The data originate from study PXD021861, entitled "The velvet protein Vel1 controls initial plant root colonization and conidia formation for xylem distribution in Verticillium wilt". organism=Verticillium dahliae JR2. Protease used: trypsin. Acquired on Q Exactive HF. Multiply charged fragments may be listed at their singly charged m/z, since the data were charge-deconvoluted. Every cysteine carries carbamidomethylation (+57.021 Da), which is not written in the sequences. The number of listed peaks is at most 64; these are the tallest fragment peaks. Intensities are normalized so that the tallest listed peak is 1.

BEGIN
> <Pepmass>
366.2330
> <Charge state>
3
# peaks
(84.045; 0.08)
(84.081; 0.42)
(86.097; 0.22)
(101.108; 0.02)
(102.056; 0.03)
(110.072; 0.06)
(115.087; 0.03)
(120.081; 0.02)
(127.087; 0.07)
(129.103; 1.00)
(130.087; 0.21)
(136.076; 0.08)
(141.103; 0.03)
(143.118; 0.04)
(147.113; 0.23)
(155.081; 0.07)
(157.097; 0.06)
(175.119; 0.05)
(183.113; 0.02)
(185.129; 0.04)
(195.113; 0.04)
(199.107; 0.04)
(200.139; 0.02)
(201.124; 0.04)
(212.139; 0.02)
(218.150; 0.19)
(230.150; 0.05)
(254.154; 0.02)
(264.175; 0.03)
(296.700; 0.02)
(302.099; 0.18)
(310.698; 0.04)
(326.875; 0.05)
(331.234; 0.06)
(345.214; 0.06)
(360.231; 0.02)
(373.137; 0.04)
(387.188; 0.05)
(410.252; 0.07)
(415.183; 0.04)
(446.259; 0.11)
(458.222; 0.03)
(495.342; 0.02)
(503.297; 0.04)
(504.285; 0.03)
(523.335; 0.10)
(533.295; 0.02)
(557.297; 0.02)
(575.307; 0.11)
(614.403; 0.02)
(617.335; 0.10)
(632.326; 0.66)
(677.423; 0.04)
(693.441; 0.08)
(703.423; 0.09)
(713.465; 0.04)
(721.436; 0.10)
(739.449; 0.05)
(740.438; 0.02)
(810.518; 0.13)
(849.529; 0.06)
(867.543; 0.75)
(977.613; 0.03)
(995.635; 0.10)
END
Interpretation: TKGPVRLPTK, probability 0.99
Mods: none
Elemental formula: C49H89N15O13
Monoisotopic mass: 1095.6764 Da
Mass error: +0.7 ppm
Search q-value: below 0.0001
Species: Verticillium dahliae
Precursor neutral mass: 1095.677 Da
Order not fixed by the main ion series: R6-L7
Peak annotations: 147.113 [y1], 345.214 [y3], 614.403 [y5], 713.465 [y6], 810.518 [y7], 867.543 [y8], 995.635 [y9], 230.150 [b2], 849.529 [b8], 129.103 [y1-H2O], 130.087 [y1-NH3], 977.613 [y9-H2O], 212.139 [b2-H2O], 360.231 [prec-H2O+++], 410.252 [int GPVR], 84.081 [imm K-NH3], 86.097 [imm L/I], 101.108 [imm K]